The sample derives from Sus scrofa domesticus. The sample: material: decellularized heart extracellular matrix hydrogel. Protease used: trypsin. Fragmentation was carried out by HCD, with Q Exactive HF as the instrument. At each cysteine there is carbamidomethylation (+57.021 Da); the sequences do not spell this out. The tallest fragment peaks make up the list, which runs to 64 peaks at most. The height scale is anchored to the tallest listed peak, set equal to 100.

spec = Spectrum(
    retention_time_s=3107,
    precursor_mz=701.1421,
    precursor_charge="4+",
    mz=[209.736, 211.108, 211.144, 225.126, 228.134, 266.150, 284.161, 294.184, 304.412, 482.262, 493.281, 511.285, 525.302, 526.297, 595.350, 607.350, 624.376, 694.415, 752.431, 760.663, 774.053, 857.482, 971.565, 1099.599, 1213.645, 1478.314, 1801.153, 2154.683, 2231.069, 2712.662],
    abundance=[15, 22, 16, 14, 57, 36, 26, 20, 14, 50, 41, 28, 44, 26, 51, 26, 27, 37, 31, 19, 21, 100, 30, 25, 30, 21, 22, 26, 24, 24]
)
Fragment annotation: 211.11 b2-NH3, 211.14 internal-PI, 228.13 b2, 266.15 internal-PSV-H2O, 284.16 internal-PSV, 294.18 y2, 482.26 y4, 493.28 b5-H2O, 511.29 b5, 525.30 internal-PSVLQ, 595.35 y5, 607.35 b6-NH3, 624.38 b6, 694.42 y6, 752.43 b7, 857.48 y7, 1099.60 y9, 1213.65 y10
Best hit: LNPSVLQPILSDPTLNELYVISTFK
Certainty: strong
Backbone bonds with an ion: 11 of 24; Order taken from the database: L1-N2, P3-V5, P8-L15, E17-L18, S22-T23, F24-K25